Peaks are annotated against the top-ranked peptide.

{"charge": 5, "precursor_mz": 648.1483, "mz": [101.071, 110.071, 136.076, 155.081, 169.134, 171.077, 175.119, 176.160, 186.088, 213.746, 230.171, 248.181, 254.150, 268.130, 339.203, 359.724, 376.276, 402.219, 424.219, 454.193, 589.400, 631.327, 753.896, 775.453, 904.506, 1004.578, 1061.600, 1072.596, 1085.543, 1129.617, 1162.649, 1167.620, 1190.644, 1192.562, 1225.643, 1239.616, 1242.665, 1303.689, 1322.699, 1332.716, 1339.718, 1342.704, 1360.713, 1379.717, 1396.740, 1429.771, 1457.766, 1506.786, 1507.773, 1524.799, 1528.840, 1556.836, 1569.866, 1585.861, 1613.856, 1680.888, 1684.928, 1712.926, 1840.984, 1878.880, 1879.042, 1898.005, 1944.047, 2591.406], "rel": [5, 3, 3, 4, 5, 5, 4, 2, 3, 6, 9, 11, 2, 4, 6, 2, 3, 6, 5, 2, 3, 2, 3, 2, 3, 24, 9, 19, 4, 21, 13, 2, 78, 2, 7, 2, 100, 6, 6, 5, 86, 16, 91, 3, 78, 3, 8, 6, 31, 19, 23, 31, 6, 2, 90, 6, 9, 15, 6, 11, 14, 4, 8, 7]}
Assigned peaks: none made
Matches: none found
Observed mass: 3235.705 Da

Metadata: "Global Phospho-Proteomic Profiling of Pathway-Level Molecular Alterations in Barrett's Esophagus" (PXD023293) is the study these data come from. The analysed material came from Homo sapiens. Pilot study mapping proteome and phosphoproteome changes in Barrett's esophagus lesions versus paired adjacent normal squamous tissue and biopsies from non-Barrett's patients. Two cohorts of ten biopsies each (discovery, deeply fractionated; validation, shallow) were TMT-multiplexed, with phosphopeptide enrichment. The sample: material: esophageal biopsy; multiplexed: Barrett's esophagus, paired adjacent normal and non-Barrett's control biopsies. Digestion protease: trypsin. Tandem mass spectra were obtained on Q Exactive HF-X. Note that fragments of known charge are reported as if singly charged.